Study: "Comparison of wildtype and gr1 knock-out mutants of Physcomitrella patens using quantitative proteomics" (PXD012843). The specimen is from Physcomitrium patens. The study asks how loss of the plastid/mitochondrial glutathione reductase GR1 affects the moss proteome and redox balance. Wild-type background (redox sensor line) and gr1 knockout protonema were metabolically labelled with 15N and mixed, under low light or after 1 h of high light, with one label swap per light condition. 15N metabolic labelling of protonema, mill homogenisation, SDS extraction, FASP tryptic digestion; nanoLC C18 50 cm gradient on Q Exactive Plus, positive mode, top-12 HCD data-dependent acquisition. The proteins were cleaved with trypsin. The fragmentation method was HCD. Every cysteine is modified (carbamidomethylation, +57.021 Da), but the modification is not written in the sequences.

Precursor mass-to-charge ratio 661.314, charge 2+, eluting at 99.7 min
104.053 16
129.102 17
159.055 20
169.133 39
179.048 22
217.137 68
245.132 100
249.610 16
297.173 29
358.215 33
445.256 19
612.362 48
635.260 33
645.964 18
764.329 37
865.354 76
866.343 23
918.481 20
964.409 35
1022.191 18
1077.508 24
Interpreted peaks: {"y6": 635.260, "y8 +TE": 865.354, "y9 +V": 964.409, "y10 +L": 1077.508, "b2 +LM": 245.132, "b3 +L": 358.215, "a2": 217.137, "imm. M": 104.053}
Call: LMLVTEGGEGCR
How sure: 0.90
Modifications: only the fixed ones
Formula: C53H92N16O19S2
Theoretical neutral mass: 1320.6166 Da
Intensity explained: 54%
Bonds covered: 4 of 11
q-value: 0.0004